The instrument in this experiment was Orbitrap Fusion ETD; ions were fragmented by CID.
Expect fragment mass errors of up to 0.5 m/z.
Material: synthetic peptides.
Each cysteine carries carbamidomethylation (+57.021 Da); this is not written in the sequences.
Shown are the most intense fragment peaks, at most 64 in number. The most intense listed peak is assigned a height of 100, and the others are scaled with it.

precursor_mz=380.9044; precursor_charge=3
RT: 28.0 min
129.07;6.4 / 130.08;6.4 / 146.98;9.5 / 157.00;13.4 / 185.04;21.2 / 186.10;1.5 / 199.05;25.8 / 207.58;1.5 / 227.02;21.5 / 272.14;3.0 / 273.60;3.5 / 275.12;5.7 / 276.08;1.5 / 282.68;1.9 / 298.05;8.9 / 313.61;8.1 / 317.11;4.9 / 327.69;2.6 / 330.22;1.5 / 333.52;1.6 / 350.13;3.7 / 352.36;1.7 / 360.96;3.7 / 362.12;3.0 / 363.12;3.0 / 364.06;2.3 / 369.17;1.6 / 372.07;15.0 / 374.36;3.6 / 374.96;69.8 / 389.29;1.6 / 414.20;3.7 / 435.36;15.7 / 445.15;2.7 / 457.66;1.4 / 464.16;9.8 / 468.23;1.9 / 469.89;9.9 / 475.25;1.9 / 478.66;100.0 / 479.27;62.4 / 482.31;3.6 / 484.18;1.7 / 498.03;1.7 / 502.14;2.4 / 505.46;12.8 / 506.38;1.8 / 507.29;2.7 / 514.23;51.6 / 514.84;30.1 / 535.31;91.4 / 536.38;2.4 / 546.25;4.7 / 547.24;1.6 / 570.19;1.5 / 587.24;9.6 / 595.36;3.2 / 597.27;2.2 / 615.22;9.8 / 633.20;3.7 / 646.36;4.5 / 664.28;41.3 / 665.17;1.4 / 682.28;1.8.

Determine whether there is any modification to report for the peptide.
Modifications to report: none.

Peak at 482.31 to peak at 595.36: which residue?
The interval measures 113.05 and matches leucine or isoleucine (L/I), residue mass 113.08.

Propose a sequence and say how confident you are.
1. LASPLLAAEKK [99%]

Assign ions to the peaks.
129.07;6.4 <?> / 130.08;6.4 <y_1-17> / 146.98;9.5 <y_1> / 157.00;13.4 <a_2> / 185.04;21.2 <b_2> / 186.10;1.5 <?> / 199.05;25.8 <?> / 207.58;1.5 <?> / 227.02;21.5 <?> / 272.14;3.0 <b_3> / 273.60;3.5 <y_5^2> / 275.12;5.7 <y_2> / 276.08;1.5 <?> / 282.68;1.9 <?> / 298.05;8.9 <b_6^2> / 313.61;8.1 <?> / 317.11;4.9 <?> / 327.69;2.6 <?> / 330.22;1.5 <?> / 333.52;1.6 <?> / 350.13;3.7 <?> / 352.36;1.7 <?> / 360.96;3.7 <?> / 362.12;3.0 <?> / 363.12;3.0 <?> / 364.06;2.3 <?> / 369.17;1.6 <?> / 372.07;15.0 <?> / 374.36;3.6 <?> / 374.96;69.8 <prec-18^3> / 389.29;1.6 <?> / 414.20;3.7 <?> / 435.36;15.7 <y_8^2> / 445.15;2.7 <?> / 457.66;1.4 <?> / 464.16;9.8 <b_5-18> / 468.23;1.9 <?> / 469.89;9.9 <y_9-18^2> / 475.25;1.9 <?> / 478.66;100.0 <y_9^2> / 479.27;62.4 <?> / 482.31;3.6 <b_5> / 484.18;1.7 <?> / 498.03;1.7 <?> / 502.14;2.4 <?> / 505.46;12.8 <y_10-18^2> / 506.38;1.8 <?> / 507.29;2.7 <?> / 514.23;51.6 <y_10^2> / 514.84;30.1 <?> / 535.31;91.4 <?> / 536.38;2.4 <?> / 546.25;4.7 <y_5> / 547.24;1.6 <y_5 isotope> / 570.19;1.5 <?> / 587.24;9.6 <?> / 595.36;3.2 <b_6> / 597.27;2.2 <?> / 615.22;9.8 <?> / 633.20;3.7 <?> / 646.36;4.5 <?> / 664.28;41.3 <?> / 665.17;1.4 <?> / 682.28;1.8 <?>.

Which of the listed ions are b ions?
b2, b3, b5 and b6.

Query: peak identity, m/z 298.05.
The signal at m/z 298.05 corresponds to b_6^2, namely the first 6 residues (LASPLL), charge 2+.